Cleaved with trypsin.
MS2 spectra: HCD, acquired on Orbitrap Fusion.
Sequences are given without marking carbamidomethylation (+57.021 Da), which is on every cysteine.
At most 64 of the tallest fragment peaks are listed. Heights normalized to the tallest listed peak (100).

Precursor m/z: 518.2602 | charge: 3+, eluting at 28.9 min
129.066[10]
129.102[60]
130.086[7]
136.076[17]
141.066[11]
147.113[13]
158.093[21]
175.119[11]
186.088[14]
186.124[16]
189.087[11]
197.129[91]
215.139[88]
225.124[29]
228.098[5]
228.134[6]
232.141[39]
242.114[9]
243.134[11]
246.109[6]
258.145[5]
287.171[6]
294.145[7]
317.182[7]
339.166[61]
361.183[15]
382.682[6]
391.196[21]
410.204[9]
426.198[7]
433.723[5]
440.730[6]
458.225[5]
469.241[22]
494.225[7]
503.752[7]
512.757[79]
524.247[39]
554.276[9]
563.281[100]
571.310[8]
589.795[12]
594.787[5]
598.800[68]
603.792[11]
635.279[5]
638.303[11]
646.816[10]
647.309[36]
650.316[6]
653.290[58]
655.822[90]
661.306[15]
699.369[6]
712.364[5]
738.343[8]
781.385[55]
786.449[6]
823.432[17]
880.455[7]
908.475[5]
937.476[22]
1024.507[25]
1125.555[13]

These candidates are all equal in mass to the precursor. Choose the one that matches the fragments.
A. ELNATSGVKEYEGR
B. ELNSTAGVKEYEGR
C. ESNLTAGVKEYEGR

A
Series b and y, matched ions: 19 for A, 16 for B and 13 for C.

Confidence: 0.99
Fragment ions: {"y1+": 175.119, "y2+": 232.141, "y3+": 361.183, "y4+": 524.247, "y5+": 653.290, "y6+": 781.385, "y6++": 391.196, "y7+": 880.455, "y7++": 440.730, "y8+": 937.476, "y8++": 469.241, "y9+": 1024.507, "y9++": 512.757, "y10+": 1125.555, "y10++": 563.281, "y11++": 598.800, "y12++": 655.822, "y13++": 712.364, "b2+": 243.134, "y1-NH3+": 158.093, "y5-H2O+": 635.279, "y6-NH3++": 382.682, "y9-H2O++": 503.752, "y10-H2O++": 554.276, "y11-H2O++": 589.795, "y12-H2O++": 646.816, "y12-NH3++": 647.309, "b2-H2O+": 225.124, "b3-H2O+": 339.166, "b4-H2O+": 410.204, "a2+": 215.139, "int(NA)": 186.088, "int(TS)": 189.087, "int(TSG-H2O)": 228.098, "int(LN)": 228.134, "int(TSG)": 246.109, "int(KE)": 258.145, "Y immonium": 136.076}